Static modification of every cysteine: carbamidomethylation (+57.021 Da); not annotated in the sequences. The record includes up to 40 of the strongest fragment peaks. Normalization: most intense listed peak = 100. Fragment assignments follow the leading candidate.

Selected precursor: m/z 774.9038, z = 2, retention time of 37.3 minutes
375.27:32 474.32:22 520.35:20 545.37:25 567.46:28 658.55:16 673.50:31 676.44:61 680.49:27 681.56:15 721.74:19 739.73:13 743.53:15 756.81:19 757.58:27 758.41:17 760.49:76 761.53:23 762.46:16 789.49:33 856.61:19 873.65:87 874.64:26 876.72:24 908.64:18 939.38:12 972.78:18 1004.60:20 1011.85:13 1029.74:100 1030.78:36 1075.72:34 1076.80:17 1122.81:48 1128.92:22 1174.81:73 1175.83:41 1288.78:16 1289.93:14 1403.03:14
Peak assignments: 375.27 = y3 +NNK, 474.32 = y4 +V, 545.37 = y5 +A, 673.50 = y6 +Q, 760.49 = y7 +S, 873.65 = y8 +I, 972.78 = y9 +V, 1029.74 = y10 +G, 1128.92 = y11 +V, 739.73 = y14(2+) +YDA, 520.35 = b5, 676.44 = b7 +GV, 789.49 = b8 +I, 1004.60 = b10 +SQ, 1075.72 = b11 +A, 1174.81 = b12 +V, 1288.78 = b13 +N, 743.53 = y7-NH3, 856.61 = y8-NH3, 761.53 = y7 iso1, 874.64 = y8 iso1, 1030.78 = y10 iso1, 1076.80 = b11 iso1, 1175.83 = b12 iso1, 1289.93 = b13 iso1
Interpretation: AYDAVGVISQAVNNK
Assignment confidence: 99%
Monoisotopic mass: 1547.7944 Da | Explained intensity: 74% | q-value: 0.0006 | Termini: one end was not made by the enzyme

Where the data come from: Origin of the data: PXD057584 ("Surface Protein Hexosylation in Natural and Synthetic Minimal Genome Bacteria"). Organisms in this study: Mycoplasmoides genitalium G37 and Mycoplasma mycoides subsp. capri str. GM12. Conditions of this sample: strain: JCVI-Syn3A; material: membrane-enriched cell fraction; genotype: synthetic minimal genome; medium: SP4 medium with 3 mg/mL maltose; time: stationary phase; extract: trypsin/Lys-C digest, C18 cleanup. Cleaved with trypsin. Spectrometer: LTQ Orbitrap Velos Pro. MS2 resolution: low (0.5 m/z tolerance).